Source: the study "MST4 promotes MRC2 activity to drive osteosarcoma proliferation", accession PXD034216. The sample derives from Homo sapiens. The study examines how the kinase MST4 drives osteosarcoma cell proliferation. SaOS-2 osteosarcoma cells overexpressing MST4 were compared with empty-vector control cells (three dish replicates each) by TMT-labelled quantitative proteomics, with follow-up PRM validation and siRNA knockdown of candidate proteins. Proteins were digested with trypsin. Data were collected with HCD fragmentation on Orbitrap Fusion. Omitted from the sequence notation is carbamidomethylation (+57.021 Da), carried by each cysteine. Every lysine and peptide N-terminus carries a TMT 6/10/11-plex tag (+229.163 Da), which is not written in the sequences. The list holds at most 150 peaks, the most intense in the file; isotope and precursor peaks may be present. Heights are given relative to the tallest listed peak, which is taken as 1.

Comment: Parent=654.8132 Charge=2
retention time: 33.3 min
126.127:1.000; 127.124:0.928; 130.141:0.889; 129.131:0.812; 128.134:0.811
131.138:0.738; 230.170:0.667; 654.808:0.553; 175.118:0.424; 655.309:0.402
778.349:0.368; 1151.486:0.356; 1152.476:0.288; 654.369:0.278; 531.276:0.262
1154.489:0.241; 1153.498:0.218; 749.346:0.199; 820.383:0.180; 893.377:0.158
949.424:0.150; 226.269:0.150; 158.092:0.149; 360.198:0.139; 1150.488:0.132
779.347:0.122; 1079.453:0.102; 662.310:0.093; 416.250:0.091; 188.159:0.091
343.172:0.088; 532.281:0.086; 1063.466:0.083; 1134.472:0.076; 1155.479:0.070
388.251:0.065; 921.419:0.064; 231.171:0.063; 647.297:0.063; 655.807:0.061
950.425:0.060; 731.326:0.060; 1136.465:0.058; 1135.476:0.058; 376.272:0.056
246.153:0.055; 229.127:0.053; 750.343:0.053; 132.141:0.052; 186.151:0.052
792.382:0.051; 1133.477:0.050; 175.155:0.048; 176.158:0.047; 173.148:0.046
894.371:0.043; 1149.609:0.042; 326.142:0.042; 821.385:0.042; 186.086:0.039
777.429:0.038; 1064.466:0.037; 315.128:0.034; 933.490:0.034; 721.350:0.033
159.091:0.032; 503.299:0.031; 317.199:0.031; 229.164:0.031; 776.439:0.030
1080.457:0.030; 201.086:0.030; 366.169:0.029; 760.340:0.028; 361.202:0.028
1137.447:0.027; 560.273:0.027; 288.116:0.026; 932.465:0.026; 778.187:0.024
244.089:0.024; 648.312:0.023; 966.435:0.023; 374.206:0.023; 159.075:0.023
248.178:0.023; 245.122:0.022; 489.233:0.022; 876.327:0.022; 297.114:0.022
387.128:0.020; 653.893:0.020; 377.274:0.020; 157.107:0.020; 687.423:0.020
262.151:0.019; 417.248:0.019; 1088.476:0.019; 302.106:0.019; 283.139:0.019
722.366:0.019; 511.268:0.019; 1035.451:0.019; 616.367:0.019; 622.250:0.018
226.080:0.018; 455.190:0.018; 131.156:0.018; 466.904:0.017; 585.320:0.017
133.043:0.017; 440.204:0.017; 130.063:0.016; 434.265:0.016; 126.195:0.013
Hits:
1. WDMSAENAR - high, 99%
Mods: only the fixed ones
Elemental formula: C52[13C]4H86N15[15N]O18S
Error: -1.0 ppm
Explained intensity: 74%
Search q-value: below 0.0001
Protein match: Tyrosine-protein kinase BAZ1B (BAZ1B, Q9UIG0)
Measured neutral mass: 1307.612 Da
Peak identities: [(175.12, "y1"), (246.15, "y2"), (360.20, "y3"), (489.23, "y4"), (245.12, "y4^2"), (560.27, "y5"), (778.35, "y7"), (893.38, "y8"), (416.25, "b1"), (531.28, "b2"), (662.31, "b3"), (749.35, "b4"), (820.38, "b5"), (949.42, "b6"), (1063.47, "b7"), (157.11, "y1-H2O"), (158.09, "y1-NH3"), (229.13, "y2-NH3"), (343.17, "y3-NH3"), (760.34, "y7-H2O"), (731.33, "b4-H2O"), (388.25, "a1"), (721.35, "a4"), (654.81, "precursor^2"), (159.08, "int(SA)"), (186.09, "int(NA)"), (201.09, "int(AE)"), (226.08, "int(EN-H2O)"), (244.09, "int(EN)"), (288.12, "int(SAE)"), (315.13, "int(AEN)"), (159.09, "Imm-W"), (230.17, "tag ion"), (126.13, "tag reporter"), (127.12, "tag reporter"), (128.13, "tag reporter"), (129.13, "tag reporter"), (130.14, "tag reporter"), (131.14, "tag reporter"), (132.14, "tag reporter iso1"), (231.17, "tag ion iso1"), (361.20, "y3 iso1"), (532.28, "b2 iso1"), (655.31, "precursor^2 iso1"), (655.81, "precursor^2 iso2"), (779.35, "y7 iso1"), (821.39, "b5 iso1"), (950.43, "b6 iso1"), (1064.47, "b7 iso1")]